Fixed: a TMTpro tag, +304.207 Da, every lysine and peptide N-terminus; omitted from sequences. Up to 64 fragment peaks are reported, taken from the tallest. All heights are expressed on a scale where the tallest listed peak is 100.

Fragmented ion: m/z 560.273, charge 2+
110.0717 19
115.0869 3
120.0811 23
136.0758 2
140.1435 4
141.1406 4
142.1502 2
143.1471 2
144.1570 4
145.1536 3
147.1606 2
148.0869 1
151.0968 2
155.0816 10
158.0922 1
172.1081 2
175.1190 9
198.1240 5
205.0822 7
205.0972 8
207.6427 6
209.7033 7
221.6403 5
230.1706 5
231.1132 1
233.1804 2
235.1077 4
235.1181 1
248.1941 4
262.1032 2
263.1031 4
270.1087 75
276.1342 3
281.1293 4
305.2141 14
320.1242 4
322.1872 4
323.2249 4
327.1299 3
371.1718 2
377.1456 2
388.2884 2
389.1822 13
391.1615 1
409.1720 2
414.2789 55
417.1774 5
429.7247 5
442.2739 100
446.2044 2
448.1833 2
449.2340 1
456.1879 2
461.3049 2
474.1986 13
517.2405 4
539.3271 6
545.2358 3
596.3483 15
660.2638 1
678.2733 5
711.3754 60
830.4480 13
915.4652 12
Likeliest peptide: HPGDFGAD (98%)
Modifications: only the fixed ones
Calculated mass: 1118.5317 Da
Intensity explained: 77%
Backbone bonds with an ion: 6 of 7
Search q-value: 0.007
Specificity: one end was not made by the enzyme
Fragment annotation:
442.2739	b1
270.1087	internal-PGD
711.3754	b4
414.2789	a1
120.0811	F immonium
110.0717	H immonium
596.3483	b3
305.2141	whole tag
474.1986	internal-PGDFG
915.4652	b6
155.0816	internal-PG
205.0972	internal-FG
205.0822	y2
539.3271	b2
678.2733	y7
429.7247	b5^2
417.1774	internal-PGDF
235.1077	internal-DF-28
320.1242	internal-GDF
263.1031	internal-DF
545.2358	internal-PGDFGA
276.1342	internal-FGA
262.1032	y3
377.1456	internal-GDFG
409.1720	y4
660.2638	y7-18
449.2340	b6-18^2
391.1615	y4-18

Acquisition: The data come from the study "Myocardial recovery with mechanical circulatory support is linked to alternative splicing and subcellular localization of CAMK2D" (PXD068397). The biological source of the sample is Homo sapiens. The digesting enzyme was trypsin. Instrument for these spectra: Q Exactive HF-X. These are deconvoluted peaks, so an ion of higher charge, the precursor included, can appear at its 1+ m/z.